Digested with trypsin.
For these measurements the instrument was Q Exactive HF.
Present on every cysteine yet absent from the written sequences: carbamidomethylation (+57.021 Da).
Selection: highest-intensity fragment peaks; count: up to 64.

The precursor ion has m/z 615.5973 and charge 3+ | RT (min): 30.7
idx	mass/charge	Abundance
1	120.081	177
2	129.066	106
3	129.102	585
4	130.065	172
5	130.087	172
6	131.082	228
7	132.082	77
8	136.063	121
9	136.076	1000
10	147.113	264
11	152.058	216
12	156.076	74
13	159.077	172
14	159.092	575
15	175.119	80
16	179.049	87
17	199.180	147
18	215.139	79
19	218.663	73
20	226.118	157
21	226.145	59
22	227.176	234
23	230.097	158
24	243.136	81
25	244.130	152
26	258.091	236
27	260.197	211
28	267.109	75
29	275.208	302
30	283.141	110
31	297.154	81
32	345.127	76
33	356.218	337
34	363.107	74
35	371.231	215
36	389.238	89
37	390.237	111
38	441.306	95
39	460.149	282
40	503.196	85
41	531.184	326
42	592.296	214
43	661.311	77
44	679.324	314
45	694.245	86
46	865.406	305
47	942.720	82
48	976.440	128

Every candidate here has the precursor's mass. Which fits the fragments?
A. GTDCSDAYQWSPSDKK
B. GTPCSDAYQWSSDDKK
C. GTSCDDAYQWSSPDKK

It is B, GTPCSDAYQWSSDDKK. b and y ions matched in the spectrum: 4 for A, 8 for B and 4 for C.

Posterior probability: 99%
Matched peaks:
ion	m/z
y1	147.113
y2	275.208
y3	390.237
y5	592.296
y6	679.324
y7	865.406
b2	159.077
b5	503.196
y1-H2O	129.102
y1-NH3	130.087
y4-H2O 2+	244.130
y6-H2O	661.311
y8-NH3	976.440
a2	131.082
internal-PC-CO	230.097
internal-PC	258.091
internal-PCSD	460.149
internal-PCSDA	531.184
imm. Y	136.076
imm. W	159.092